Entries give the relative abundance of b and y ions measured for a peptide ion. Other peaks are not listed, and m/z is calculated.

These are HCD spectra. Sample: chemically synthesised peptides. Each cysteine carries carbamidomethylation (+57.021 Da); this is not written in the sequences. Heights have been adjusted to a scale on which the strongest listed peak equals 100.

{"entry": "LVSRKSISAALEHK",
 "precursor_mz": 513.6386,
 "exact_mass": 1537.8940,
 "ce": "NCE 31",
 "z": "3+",
 "mz": [147.113, 207.111, 213.160, 284.172, 299.171, 334.690, 336.214, 378.206, 392.756, 413.214, 436.272, 471.790, 478.264, 507.309, 526.298, 563.851, 597.336, 620.362, 628.372, 663.878, 668.373, 671.420, 696.902, 713.412, 755.405, 784.504, 868.489, 1255.737],
 "rel": [66, 3, 24, 48, 7, 7, 14, 14, 10, 14, 7, 7, 3, 7, 21, 3, 38, 7, 17, 100, 31, 17, 21, 52, 48, 10, 7, 7],
 "assignment": ["y1", "y3²⁺", "b2", "y2", "y5²⁺", "y6²⁺", "b6²⁺", "y7²⁺", "b7²⁺", "y3", "b8²⁺", "b9²⁺", "y9²⁺", "b10²⁺", "y4", "b11²⁺", "y5", "y11²⁺", "b12²⁺", "y12²⁺", "y6", "b6", "b13²⁺", "y13²⁺", "y7", "b7", "y8", "b12"]}

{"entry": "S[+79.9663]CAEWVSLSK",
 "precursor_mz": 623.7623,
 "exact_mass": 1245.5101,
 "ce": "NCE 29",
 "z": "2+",
 "mz": [147.113, 234.145, 328.036, 347.229, 399.073, 434.261, 528.116, 533.329, 719.409, 848.451, 919.488],
 "rel": [16, 30, 12, 13, 12, 55, 3, 34, 59, 100, 41],
 "assignment": ["y1", "y2", "b2", "y3", "b3", "y4", "b4", "y5", "y6", "y7", "y8"]}

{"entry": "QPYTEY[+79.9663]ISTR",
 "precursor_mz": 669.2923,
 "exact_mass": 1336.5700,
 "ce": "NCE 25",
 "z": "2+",
 "mz": [175.119, 226.119, 276.167, 363.199, 389.182, 424.681, 475.205, 476.283, 556.737, 605.263, 719.312, 848.355, 949.403, 1112.466, 1209.519],
 "rel": [8, 3, 11, 47, 5, 3, 47, 43, 52, 17, 100, 69, 60, 34, 1],
 "assignment": ["y1", "b2", "y2", "y3", "b3", "y6²⁺", "y7²⁺", "y4", "y8²⁺", "y9²⁺", "y5", "y6", "y7", "y8", "y9"]}

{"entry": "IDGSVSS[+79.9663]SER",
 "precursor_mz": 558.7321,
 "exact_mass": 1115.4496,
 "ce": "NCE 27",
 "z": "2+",
 "mz": [175.119, 229.118, 286.140, 304.162, 372.650, 373.172, 391.194, 416.166, 444.677, 472.240, 502.190, 645.224, 744.292, 831.324, 888.346, 1003.373],
 "rel": [11, 70, 17, 4, 4, 13, 9, 5, 11, 6, 6, 51, 37, 13, 100, 87],
 "assignment": ["y1", "b2", "b3", "y2", "y6²⁺", "b4", "y3", "y7²⁺", "y8²⁺", "b5", "y9²⁺", "y5", "y6", "y7", "y8", "y9"]}

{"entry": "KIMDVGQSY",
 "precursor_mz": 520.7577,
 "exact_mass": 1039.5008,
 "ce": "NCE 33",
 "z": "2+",
 "mz": [182.081, 242.186, 269.113, 322.675, 373.227, 430.221, 454.193, 488.254, 587.322, 644.344, 772.402, 859.434],
 "rel": [100, 6, 72, 2, 14, 2, 2, 22, 26, 16, 27, 14],
 "assignment": ["y1", "b2", "y2", "b6²⁺", "b3", "b8²⁺", "y4", "b4", "b5", "b6", "b7", "b8"]}

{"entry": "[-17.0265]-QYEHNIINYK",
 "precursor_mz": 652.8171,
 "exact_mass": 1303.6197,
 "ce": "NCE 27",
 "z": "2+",
 "mz": [147.113, 310.176, 424.219, 451.248, 515.769, 537.303, 541.204, 579.764, 650.387, 655.247, 764.430, 768.331, 881.415, 901.489, 995.458, 1158.521],
 "rel": [49, 71, 80, 100, 15, 60, 46, 9, 32, 79, 68, 94, 62, 21, 79, 32],
 "assignment": ["y1", "y2", "y3", "y7²⁺", "y8²⁺", "y4", "b4", "b9²⁺", "y5", "b5", "y6", "b6", "b7", "y7", "b8", "b9"]}

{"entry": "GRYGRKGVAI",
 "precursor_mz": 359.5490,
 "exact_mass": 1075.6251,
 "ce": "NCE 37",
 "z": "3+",
 "mz": [132.102, 203.139, 214.130, 295.662, 359.709, 377.193, 388.220, 434.215, 437.754, 473.272, 590.316, 775.432, 874.501],
 "rel": [100, 15, 25, 24, 24, 14, 78, 11, 40, 9, 38, 8, 4],
 "assignment": ["y1", "y2", "b2", "b5²⁺", "b6²⁺", "b3", "b7²⁺", "b4", "b8²⁺", "b9²⁺", "b5", "b7", "b8"]}

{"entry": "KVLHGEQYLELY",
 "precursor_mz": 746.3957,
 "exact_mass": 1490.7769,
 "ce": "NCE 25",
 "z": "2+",
 "mz": [182.081, 295.165, 341.255, 396.722, 424.208, 478.253, 478.314, 534.795, 537.292, 599.317, 655.859, 664.378, 792.436, 955.500, 1068.584, 1151.537, 1197.626, 1310.710],
 "rel": [15, 22, 3, 1, 3, 9, 5, 27, 2, 100, 65, 3, 5, 9, 19, 3, 30, 3],
 "assignment": ["y1", "y2", "b3", "b7²⁺", "y3", "b8²⁺", "b4", "b9²⁺", "y4", "b10²⁺", "b11²⁺", "b6", "b7", "b8", "b9", "y9", "b10", "b11"]}

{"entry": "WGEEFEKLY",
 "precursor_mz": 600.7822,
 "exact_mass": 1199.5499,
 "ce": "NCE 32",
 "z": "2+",
 "mz": [182.081, 244.108, 295.165, 373.151, 423.260, 502.193, 552.303, 649.262, 699.371, 778.304, 828.414, 906.399, 957.456, 1014.478, 1019.483],
 "rel": [100, 47, 43, 21, 63, 16, 30, 13, 43, 15, 24, 24, 23, 68, 21],
 "assignment": ["y1", "b2", "y2", "b3", "y3", "b4", "y4", "b5", "y5", "b6", "y6", "b7", "y7", "y8", "b8"]}

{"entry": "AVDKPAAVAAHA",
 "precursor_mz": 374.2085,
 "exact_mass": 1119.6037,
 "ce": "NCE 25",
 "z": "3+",
 "mz": [171.113, 185.098, 227.114, 234.632, 270.150, 286.140, 291.666, 298.151, 327.184, 354.195, 369.188, 414.235, 418.243, 468.257, 475.756, 511.287, 516.285, 525.291, 539.294, 582.325, 610.331, 653.362, 707.383, 752.430, 823.467],
 "rel": [29, 2, 47, 7, 1, 2, 2, 21, 2, 71, 65, 21, 32, 27, 47, 3, 4, 22, 19, 15, 15, 33, 100, 2, 2],
 "assignment": ["b2", "y4²⁺", "y2", "y5²⁺", "y6²⁺", "b3", "b6²⁺", "y3", "b7²⁺", "y8²⁺", "y4", "b4", "y9²⁺", "y5", "y10²⁺", "b5", "b11²⁺", "y11²⁺", "y6", "b6", "y7", "b7", "y8", "b8", "b9"]}

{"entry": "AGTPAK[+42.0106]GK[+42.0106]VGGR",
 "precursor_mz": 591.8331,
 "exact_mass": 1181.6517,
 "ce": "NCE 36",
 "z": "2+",
 "mz": [129.066, 175.119, 230.114, 232.140, 289.162, 327.166, 388.230, 393.235, 428.754, 477.280, 527.804, 558.336, 615.357, 785.463, 856.500, 953.553],
 "rel": [2, 5, 7, 3, 23, 2, 16, 10, 4, 100, 4, 8, 90, 69, 57, 61],
 "assignment": ["b2", "y1", "b3", "y2", "y3", "b4", "y4", "y7²⁺", "y8²⁺", "y9²⁺", "y10²⁺", "y5", "y6", "y7", "y8", "y9"]}

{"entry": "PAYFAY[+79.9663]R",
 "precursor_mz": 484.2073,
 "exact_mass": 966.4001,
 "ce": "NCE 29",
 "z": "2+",
 "mz": [169.097, 175.119, 332.160, 400.162, 418.149, 479.229, 489.186, 636.254, 799.317, 870.355],
 "rel": [50, 7, 12, 2, 5, 1, 22, 57, 100, 70],
 "assignment": ["b2", "y1", "b3", "y5²⁺", "y2", "b4", "y3", "y4", "y5", "y6"]}

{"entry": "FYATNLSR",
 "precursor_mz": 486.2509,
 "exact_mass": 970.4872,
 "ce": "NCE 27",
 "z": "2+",
 "mz": [175.119, 262.151, 311.139, 375.235, 382.176, 412.717, 489.278, 590.326, 661.363, 824.426],
 "rel": [2, 3, 24, 3, 4, 2, 8, 25, 100, 15],
 "assignment": ["y1", "y2", "b2", "y3", "b3", "y7²⁺", "y4", "y5", "y6", "y7"]}

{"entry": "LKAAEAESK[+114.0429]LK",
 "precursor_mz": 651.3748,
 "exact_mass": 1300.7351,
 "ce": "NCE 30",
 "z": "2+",
 "mz": [147.113, 242.186, 260.197, 313.223, 384.261, 502.335, 513.303, 530.785, 578.322, 584.340, 589.367, 594.833, 713.383, 718.409, 789.446, 800.415, 918.489, 989.526, 1042.553, 1060.563, 1155.637, 1188.658],
 "rel": [5, 27, 3, 10, 4, 4, 5, 2, 1, 3, 11, 43, 2, 11, 24, 1, 24, 34, 6, 100, 4, 1],
 "assignment": ["y1", "b2", "y2", "b3", "b4", "y3", "b5", "y9²⁺", "b10²⁺", "b6", "y4", "y10²⁺", "b7", "y5", "y6", "b8", "y7", "y8", "b9", "y9", "b10", "y10"]}